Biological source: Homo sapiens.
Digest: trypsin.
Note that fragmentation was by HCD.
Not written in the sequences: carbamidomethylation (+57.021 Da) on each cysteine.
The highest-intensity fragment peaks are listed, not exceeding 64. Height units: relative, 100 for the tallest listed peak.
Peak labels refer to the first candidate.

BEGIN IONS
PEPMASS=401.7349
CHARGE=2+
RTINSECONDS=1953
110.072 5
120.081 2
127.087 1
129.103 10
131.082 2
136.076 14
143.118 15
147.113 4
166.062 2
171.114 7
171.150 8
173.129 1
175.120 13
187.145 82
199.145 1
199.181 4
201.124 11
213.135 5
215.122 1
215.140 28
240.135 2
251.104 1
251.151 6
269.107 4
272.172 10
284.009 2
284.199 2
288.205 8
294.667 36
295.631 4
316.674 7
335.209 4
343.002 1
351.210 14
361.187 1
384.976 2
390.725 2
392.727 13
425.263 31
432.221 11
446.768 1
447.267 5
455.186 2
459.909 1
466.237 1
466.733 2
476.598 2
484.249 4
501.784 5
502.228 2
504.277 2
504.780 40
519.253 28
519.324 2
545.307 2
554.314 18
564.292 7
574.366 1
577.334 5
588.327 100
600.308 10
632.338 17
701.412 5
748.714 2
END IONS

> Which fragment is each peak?
175.120 y(1) +R | 288.205 y(2) +L | 425.263 y(3) +H | 588.327 y(4) +Y | 294.667 y(4)^2 | 701.412 y(5) +L | 351.210 y(5)^2 | 215.140 b(2) +TL | 187.145 a(2) | 392.727 prec-H2O^2 | 251.151 int. HL | 110.072 imm. H | 136.076 imm. Y

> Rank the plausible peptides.
TLYHLR, 98%

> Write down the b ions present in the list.
b2.

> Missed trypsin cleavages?
No missed sites.

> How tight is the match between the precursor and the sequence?
Theory gives m/z 401.7321; the error is then +6.9 ppm.

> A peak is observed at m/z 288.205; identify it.
m/z 288.205 is identified as y(2), representing the last 2 residues (LR), charge 1+.